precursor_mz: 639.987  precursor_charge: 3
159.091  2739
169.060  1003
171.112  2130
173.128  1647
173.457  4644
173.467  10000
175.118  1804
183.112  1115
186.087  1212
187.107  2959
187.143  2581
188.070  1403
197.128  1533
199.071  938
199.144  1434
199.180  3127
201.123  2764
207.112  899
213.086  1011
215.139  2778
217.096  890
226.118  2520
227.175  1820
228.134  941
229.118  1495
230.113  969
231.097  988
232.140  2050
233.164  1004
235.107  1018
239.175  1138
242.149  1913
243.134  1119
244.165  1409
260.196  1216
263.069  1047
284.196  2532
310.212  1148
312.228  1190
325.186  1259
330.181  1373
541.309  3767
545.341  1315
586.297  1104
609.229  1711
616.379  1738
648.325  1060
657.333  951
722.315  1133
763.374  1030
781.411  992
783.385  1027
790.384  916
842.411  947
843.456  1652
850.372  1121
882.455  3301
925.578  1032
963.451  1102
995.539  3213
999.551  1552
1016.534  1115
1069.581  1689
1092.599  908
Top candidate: ANPQVFNALLQIM(+15.99)DDGR
Confidence in the match: 90%
Modifications: oxidation on M13
Molecular formula: C82H132N24O27S
Calculated mass: 1916.9414 Da
Explained intensity: 12%
Backbone bonds with an ion: 9 of 16
Annotation: 175.118 is y1; 232.140 is y2; 609.229 is y5; 722.315 is y6; 850.372 is y7; 963.451 is y8; 186.087 is b2; 657.333 is b6; 842.411 is b8; 169.060 is b2-NH3

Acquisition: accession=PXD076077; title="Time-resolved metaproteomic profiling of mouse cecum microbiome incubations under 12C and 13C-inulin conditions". Digestion: trypsin. Spectra were acquired by HCD fragmentation; the instrument was Orbitrap Fusion.